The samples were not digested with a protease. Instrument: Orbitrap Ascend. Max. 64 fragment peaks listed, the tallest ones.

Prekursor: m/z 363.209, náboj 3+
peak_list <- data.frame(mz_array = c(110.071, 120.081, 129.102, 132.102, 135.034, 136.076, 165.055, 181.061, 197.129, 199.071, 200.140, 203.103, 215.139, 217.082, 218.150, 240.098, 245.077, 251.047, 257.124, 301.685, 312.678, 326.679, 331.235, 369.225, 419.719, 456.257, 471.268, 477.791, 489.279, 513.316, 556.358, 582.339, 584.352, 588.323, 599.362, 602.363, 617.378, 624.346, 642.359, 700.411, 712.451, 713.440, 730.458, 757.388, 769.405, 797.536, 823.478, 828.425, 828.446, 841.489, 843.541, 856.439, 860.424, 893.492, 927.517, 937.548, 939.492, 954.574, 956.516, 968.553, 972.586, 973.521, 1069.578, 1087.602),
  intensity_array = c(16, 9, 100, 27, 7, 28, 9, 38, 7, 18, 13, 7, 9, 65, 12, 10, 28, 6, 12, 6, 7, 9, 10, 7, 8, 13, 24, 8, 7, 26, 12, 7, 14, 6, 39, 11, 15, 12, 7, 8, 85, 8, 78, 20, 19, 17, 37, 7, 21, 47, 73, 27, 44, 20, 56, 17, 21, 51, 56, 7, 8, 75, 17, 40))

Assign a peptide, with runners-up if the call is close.
DELKRDAKL
ID confidence: very strong, 99%

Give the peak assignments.
132.102 is y1+, 217.082 is a2+, 245.077 is b2+, 301.685 is y5++, 312.678 is b5-H2O++, 331.235 is y3+, 471.268 is internal-KRDA, 477.791 is y8-H2O++, 513.316 is internal-LKRD, 584.352 is y5-H2O+, 602.363 is y5+, 624.346 is b5-H2O+, 642.359 is b5+, 712.451 is y6-H2O+, 730.458 is y6+, 757.388 is b6+, 828.425 is b7+, 843.541 is y7+, 939.492 is b8-NH3+, 954.574 is y8-H2O+, 956.516 is b8+, 972.586 is y8+